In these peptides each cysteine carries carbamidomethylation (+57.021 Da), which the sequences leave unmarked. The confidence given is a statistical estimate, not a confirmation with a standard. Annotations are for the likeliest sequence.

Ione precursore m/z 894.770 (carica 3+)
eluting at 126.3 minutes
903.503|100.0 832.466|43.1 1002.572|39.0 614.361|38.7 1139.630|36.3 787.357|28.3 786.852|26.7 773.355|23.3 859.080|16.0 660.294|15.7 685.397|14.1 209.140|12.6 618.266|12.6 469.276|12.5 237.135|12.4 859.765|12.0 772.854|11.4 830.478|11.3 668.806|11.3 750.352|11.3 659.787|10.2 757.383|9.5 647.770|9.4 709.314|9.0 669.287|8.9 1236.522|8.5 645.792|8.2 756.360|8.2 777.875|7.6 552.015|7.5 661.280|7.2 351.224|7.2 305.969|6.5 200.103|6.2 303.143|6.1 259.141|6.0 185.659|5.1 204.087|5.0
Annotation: y6 at 614.361, y7 at 685.397, y8 at 832.466, y9 at 903.503, y10 at 1002.572, y11 at 1139.630, y2-NH3 at 259.141, y4-NH3 at 469.276, internal-AGA at 200.103, internal-VH-CO at 209.140, internal-VH at 237.135
First choice: [Carbamyl]-CTYRPAMEGPHTVHVAFAGAPITR - very likely, 90%
Modified residues: carbamylation on the N-terminus; Molecular formula: C117H180N36O33S2; Theoretical neutral mass: 2681.2955 Da; Matched intensity: 51%; Observed mass: 2681.288 Da; Order not shown by the fragments: C1-V13, G19-R24

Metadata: The origin of the sample is Homo sapiens. Sample details: material: eutopic endometrial stromal cells; clinical group: control (no endometriosis); method: SILAC spike-in standard, Q Exactive LC-MS/MS. Proteins were cut into peptides with trypsin. Fragmentation | HCD.